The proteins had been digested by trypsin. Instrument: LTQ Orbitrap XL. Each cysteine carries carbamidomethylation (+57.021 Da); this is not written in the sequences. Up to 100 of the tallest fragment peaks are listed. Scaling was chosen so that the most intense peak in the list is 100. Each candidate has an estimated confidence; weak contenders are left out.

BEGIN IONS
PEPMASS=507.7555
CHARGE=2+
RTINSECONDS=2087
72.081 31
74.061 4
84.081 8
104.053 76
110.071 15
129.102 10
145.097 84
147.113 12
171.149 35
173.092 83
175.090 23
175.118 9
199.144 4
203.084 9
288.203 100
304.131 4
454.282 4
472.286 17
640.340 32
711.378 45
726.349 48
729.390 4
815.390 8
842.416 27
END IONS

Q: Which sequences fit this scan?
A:
  TAMAGEGHIK (0.99)

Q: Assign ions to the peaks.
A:
147.113,y1 +K
640.340,y6
711.378,y7 +A
842.416,y8 +M
173.092,b2 +TA
304.131,b3 +M
129.102,y1-H2O
74.061,a1
145.097,a2
175.090,int. AM-CO
203.084,int. AM
84.081,immonium K-NH3
104.053,immonium M
110.071,immonium H

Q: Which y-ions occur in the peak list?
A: y1, y6, y7 and y8.

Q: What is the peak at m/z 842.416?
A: The peak at m/z 842.416 is y8: the last 8 residues (MAGEGHIK), charge 1+.

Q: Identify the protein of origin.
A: D-alanyl-D-alanine carboxypeptidase (dacB, Q88L37), residues 401 to 410.